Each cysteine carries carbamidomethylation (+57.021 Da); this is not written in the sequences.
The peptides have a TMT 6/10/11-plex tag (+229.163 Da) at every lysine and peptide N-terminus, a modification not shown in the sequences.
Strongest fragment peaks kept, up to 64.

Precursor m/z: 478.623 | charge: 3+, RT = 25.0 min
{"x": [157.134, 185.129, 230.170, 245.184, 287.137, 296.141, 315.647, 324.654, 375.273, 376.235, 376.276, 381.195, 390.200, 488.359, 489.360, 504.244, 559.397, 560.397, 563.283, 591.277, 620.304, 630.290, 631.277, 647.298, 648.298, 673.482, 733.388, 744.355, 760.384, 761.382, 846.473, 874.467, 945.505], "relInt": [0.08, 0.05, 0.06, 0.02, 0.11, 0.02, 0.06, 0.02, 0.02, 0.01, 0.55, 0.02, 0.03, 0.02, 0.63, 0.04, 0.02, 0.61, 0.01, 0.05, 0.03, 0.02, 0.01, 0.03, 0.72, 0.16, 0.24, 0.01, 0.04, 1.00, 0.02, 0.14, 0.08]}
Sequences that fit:
#1 CNSGLLALK (99%)
Modified residues: only the fixed ones
Formula: C57[13C]8H114N14[15N]2O17S
Protein match: Ion transport domain-containing protein (CHLRE_10g434600v5, A0A2K3DA34)
Organism: Chlamydomonas reinhardtii
Stretches of unproven order: none
Marked peaks:
157.134 → int(LA-CO)
185.129 → int(LA)
230.170 → whole tag
245.184 → y2^2
376.276 → y1
390.200 → b1
489.360 → y2
504.244 → b2
560.397 → y3
563.283 → a3
591.277 → b3
620.304 → a4
630.290 → b4-H2O
631.277 → b4-NH3
648.298 → b4
673.482 → y4
733.388 → a5
744.355 → b5-NH3
761.382 → b5
846.473 → a6
874.467 → b6
945.505 → b7

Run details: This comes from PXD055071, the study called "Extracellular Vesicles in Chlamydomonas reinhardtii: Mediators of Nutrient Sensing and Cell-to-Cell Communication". Sampled organism(s): Chlamydomonas reinhardtii. Recorded for this sample: material: extracellular vesicles from culture medium. Proteolytic enzyme: trypsin. Fragment spectra were generated by HCD and measured on Orbitrap Fusion.